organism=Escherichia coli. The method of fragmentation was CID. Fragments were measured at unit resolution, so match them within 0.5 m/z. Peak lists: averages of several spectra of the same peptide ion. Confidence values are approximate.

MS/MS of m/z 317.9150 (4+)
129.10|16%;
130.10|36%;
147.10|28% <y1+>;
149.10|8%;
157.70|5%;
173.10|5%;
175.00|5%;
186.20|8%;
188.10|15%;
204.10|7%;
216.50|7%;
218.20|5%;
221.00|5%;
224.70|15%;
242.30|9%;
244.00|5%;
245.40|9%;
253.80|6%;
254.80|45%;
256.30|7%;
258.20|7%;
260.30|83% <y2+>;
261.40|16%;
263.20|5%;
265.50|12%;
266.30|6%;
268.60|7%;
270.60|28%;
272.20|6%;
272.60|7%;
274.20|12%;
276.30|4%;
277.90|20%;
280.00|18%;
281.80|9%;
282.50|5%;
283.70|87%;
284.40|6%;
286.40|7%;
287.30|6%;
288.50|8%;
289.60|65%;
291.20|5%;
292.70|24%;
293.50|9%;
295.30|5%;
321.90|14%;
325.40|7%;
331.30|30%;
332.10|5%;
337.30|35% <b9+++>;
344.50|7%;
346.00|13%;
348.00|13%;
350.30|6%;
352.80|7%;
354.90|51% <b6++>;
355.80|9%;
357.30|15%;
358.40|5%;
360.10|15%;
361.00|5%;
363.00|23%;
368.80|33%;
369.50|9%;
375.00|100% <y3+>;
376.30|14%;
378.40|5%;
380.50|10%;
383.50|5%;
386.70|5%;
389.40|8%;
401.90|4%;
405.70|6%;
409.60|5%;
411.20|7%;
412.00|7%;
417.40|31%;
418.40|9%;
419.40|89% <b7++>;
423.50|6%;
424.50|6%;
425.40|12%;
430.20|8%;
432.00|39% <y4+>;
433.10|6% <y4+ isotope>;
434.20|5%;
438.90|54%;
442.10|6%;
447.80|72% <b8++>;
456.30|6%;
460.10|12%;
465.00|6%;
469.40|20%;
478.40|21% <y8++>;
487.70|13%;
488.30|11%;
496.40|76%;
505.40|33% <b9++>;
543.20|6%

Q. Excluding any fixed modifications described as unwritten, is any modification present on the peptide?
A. Modifications to report: none.

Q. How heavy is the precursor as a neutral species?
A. 1267.631 Da, where the mass equals 4 times (m/z − 1.00728).

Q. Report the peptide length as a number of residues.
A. 11 amino acid residues.

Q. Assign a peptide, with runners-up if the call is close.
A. KGQAHWEGDIK
Estimated probability: 99%

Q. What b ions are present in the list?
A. b6, b7, b8 and b9.

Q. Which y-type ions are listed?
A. y1, y2, y3, y4 and y8.

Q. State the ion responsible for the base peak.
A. m/z 375.00, ion y3+, the last 3 residues (DIK), charge 1+.